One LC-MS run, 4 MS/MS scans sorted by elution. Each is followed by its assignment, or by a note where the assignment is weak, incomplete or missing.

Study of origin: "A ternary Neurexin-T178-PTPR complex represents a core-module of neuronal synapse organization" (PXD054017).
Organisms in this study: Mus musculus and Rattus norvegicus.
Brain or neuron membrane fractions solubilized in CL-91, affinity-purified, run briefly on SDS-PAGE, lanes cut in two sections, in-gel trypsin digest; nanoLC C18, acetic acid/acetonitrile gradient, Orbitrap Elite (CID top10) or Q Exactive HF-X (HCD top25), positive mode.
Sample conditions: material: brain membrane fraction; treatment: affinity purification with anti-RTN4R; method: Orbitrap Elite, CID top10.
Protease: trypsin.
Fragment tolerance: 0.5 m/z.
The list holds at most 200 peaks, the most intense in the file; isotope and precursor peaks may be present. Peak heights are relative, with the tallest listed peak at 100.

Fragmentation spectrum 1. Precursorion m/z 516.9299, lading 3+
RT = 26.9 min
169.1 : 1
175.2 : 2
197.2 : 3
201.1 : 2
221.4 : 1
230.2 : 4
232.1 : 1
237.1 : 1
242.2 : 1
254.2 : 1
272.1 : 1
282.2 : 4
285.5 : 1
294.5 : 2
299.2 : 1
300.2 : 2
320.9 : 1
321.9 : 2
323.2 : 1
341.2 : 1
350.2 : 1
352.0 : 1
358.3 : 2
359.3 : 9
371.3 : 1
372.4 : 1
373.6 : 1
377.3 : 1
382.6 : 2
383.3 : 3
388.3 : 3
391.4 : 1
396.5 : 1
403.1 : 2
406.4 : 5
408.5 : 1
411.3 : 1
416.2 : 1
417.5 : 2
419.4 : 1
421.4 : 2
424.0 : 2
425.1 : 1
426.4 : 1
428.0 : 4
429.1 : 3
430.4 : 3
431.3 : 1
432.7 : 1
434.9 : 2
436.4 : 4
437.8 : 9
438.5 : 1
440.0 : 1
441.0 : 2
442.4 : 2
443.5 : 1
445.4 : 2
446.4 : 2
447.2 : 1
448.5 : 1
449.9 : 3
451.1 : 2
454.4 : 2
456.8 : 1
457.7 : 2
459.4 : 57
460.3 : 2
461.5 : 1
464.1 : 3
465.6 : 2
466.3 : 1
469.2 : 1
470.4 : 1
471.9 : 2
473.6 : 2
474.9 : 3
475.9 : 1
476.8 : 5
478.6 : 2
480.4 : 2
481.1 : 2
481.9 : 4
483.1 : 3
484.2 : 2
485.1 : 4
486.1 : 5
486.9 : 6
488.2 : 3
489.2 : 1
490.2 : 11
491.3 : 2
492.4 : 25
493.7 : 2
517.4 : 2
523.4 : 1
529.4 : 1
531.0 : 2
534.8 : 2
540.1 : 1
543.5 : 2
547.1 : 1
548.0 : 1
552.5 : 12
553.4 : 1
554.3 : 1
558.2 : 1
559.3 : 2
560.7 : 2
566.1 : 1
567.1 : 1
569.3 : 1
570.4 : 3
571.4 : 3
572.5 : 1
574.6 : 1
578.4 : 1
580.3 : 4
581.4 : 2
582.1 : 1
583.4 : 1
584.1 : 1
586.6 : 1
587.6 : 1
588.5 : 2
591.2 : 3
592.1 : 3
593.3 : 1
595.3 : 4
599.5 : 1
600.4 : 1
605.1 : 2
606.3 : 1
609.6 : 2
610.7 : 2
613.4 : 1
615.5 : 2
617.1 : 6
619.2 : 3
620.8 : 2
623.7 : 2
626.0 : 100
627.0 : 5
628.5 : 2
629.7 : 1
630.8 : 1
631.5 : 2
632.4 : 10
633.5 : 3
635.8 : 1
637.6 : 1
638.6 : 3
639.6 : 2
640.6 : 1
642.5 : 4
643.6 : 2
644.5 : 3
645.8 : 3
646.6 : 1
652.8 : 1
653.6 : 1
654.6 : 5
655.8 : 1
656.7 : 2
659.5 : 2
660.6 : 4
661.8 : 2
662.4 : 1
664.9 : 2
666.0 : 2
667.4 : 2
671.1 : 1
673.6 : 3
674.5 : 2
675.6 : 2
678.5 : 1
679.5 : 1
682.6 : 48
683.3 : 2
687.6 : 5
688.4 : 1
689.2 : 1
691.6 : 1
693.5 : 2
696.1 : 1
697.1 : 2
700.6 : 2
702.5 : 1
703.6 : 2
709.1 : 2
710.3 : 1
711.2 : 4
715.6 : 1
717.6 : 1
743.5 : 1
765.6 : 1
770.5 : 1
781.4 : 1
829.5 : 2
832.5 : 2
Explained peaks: 626.0 -> y10^2, 459.4 -> y3 or y7^2, 682.6 -> y11^2, 552.5 -> y9^2, 632.4 -> b5, 359.3 -> y5^2, 633.5 -> b5+i, 446.4 -> b3, 175.2 -> y1
Candidates: {"K[Carbamidomethyl]LFADAEEEQRR": "low", "[Carbamidomethyl]-KLFADAEEEQRR": "very low"}
The fragments leave the site open.
Neutral mass: 1547.768 Da

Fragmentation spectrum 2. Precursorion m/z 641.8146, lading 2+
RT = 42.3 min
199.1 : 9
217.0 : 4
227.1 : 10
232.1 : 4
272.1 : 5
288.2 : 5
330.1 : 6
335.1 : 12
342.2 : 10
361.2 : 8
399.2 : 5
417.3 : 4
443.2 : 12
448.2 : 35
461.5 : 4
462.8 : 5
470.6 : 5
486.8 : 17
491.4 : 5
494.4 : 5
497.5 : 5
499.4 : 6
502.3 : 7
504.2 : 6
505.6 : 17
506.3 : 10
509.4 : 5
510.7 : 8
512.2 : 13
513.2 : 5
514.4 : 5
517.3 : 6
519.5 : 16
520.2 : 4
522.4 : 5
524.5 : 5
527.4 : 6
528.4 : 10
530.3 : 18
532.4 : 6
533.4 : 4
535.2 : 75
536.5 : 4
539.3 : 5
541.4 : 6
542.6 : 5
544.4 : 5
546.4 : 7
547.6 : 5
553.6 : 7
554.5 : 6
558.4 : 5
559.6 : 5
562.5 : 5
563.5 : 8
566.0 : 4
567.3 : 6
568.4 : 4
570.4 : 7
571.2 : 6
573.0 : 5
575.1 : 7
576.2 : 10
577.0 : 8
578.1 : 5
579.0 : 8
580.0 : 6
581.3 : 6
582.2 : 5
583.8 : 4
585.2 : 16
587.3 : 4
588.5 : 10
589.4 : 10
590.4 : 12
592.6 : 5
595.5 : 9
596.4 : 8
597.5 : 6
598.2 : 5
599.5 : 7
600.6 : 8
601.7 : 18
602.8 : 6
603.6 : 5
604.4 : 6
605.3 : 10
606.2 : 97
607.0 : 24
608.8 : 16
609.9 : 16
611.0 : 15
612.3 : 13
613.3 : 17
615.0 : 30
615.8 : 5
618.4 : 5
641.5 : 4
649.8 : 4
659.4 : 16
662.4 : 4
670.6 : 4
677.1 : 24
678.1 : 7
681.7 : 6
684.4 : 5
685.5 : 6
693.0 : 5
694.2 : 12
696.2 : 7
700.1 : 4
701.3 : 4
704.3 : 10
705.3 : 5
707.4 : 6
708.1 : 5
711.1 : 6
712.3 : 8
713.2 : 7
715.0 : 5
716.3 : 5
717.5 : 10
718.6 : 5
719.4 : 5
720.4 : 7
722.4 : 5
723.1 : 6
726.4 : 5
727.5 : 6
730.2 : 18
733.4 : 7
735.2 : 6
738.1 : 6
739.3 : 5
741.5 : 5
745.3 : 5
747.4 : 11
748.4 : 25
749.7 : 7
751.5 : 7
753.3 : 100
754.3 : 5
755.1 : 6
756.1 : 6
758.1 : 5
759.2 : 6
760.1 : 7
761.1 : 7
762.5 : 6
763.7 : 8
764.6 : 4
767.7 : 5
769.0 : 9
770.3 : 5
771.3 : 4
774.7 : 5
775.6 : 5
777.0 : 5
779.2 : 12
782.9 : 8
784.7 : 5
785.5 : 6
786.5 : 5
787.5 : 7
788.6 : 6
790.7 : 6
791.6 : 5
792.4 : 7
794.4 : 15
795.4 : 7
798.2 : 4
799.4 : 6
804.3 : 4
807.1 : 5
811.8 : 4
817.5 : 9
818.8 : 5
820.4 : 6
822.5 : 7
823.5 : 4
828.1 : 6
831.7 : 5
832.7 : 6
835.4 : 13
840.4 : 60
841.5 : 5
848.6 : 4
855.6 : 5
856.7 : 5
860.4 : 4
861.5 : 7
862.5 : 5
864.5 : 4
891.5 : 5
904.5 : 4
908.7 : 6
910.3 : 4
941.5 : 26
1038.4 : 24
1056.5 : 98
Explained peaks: 753.3 -> y6, 1056.5 -> y9, 606.2 -> y5, 535.2 -> y4, 840.4 -> y7, 448.2 -> y3, 941.5 -> y8, 748.4 -> b7, 1038.4 -> y9-H2O, 530.3 -> b5, 585.2 -> y10^2, 659.4 -> b6-H2O, 512.2 -> b5-H2O, 835.4 -> b8, 443.2 -> b4, 342.2 -> b3, 227.1 -> b2, 199.1 -> a2, 361.2 -> y2, 754.3 -> y6+i, 513.2 -> b5-H2O+i, 841.5 -> y7+i
Candidates: {"LLDTSFASSE[Carbamidomethyl]R": "moderate"}
Neutral mass: 1281.615 Da

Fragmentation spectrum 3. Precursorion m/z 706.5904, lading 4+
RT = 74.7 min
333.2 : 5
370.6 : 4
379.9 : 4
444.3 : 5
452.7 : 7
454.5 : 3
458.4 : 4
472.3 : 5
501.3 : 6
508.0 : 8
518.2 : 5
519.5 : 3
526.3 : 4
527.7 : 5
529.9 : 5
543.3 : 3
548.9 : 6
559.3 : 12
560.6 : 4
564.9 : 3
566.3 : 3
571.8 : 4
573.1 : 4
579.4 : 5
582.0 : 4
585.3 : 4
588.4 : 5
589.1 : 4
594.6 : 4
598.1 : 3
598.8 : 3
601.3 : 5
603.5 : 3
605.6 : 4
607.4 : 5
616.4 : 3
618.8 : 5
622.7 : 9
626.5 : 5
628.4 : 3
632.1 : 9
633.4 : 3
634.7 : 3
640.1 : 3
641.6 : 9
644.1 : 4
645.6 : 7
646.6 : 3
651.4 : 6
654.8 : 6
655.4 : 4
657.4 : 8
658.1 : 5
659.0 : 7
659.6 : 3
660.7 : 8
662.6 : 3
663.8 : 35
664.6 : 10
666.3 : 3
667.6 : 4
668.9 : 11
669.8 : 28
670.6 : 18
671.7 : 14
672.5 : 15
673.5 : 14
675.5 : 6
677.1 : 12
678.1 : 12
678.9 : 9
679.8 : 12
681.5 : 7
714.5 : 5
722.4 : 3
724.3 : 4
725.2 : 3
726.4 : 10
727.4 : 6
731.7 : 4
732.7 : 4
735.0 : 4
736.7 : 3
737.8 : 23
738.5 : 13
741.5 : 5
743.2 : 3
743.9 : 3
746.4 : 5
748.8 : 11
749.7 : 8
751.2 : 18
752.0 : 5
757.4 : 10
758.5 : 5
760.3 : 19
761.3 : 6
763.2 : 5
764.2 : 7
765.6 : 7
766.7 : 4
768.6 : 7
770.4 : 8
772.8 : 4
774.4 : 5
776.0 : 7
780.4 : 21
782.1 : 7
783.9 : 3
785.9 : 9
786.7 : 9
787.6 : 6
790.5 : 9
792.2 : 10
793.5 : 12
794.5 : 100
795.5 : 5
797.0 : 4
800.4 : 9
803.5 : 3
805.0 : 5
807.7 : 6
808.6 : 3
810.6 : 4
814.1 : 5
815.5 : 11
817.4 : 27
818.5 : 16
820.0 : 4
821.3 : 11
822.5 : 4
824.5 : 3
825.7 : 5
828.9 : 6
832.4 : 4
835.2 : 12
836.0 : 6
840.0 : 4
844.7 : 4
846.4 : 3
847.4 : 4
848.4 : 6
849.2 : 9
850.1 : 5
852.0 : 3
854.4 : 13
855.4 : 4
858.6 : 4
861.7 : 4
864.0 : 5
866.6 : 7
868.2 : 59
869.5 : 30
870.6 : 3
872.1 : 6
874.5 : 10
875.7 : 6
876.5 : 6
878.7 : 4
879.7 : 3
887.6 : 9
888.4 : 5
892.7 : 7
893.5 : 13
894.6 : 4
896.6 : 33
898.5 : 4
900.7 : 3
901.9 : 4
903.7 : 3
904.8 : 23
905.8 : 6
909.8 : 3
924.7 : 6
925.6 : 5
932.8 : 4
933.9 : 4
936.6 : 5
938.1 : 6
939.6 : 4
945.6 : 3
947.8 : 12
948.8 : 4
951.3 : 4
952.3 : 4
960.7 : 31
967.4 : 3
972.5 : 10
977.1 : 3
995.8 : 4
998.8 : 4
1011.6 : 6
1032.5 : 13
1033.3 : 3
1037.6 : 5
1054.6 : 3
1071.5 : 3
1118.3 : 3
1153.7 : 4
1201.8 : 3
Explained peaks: -
Candidates: unknown
Neutral mass: 2822.332 Da

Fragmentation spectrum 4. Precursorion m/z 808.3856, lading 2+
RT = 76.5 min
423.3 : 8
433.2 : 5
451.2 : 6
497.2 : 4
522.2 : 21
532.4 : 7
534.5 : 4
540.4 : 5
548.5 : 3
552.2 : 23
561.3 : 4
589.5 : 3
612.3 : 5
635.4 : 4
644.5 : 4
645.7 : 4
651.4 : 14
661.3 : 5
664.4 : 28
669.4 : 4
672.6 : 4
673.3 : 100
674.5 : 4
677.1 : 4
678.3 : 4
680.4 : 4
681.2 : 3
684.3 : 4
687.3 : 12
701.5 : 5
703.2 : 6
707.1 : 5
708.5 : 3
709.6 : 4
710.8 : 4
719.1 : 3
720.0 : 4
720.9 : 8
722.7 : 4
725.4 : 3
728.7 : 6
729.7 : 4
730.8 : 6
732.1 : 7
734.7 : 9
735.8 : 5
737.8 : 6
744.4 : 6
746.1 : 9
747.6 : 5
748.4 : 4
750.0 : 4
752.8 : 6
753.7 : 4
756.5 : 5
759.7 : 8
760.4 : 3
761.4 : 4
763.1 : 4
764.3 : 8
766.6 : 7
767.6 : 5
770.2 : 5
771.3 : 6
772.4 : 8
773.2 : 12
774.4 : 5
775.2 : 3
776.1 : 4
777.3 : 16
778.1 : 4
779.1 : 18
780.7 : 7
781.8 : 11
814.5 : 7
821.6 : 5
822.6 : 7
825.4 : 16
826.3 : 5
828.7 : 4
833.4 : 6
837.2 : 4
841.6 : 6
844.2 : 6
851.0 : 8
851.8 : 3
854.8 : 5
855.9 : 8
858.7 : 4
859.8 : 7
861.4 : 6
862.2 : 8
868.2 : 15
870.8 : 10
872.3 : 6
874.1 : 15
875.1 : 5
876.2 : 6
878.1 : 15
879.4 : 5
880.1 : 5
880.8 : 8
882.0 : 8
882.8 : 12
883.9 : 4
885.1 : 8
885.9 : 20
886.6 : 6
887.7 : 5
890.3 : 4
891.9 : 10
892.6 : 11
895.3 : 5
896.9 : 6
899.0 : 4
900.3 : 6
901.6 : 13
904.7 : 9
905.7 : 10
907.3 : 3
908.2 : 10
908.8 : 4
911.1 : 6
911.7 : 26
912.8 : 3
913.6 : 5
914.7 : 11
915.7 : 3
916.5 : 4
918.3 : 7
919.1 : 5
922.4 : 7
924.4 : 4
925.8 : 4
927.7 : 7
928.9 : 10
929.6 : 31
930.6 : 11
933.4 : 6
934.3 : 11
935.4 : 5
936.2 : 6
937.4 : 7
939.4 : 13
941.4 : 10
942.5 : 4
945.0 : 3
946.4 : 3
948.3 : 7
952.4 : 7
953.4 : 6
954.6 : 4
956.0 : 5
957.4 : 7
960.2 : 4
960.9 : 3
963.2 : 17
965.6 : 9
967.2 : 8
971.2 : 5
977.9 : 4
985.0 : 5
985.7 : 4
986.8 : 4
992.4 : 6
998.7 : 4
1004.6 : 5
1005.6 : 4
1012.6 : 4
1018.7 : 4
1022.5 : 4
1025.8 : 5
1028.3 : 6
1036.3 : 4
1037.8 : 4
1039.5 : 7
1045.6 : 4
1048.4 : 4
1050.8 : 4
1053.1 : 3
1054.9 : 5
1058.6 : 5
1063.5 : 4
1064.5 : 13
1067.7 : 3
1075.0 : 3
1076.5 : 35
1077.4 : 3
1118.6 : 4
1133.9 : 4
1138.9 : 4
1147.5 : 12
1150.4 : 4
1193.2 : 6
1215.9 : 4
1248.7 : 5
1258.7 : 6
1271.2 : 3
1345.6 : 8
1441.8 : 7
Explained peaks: 673.3 -> y11^2, 1076.5 -> y8, 929.6 -> y7, 552.2 -> y4, 522.2 -> b5-H2O, 651.4 -> y5, 1064.5 -> b9, 687.3 -> b6, 1147.5 -> y9, 930.6 -> y7+i, 965.6 -> b8, 1345.6 -> y11, 423.3 -> y3, 451.2 -> b4-H2O, 540.4 -> b5, 1058.6 -> y8-H2O, 669.4 -> b6-H2O, 1077.4 -> y8+i
Candidates: {"[Formyl]-ELPTAFDYVEFTR": "high"}
Elemental formula: C75H106N16O24 | Theoretical neutral mass: 1614.7566 Da | Explained intensity: 22% | Bond coverage: 7 of 12 | Neutral mass: 1614.757 Da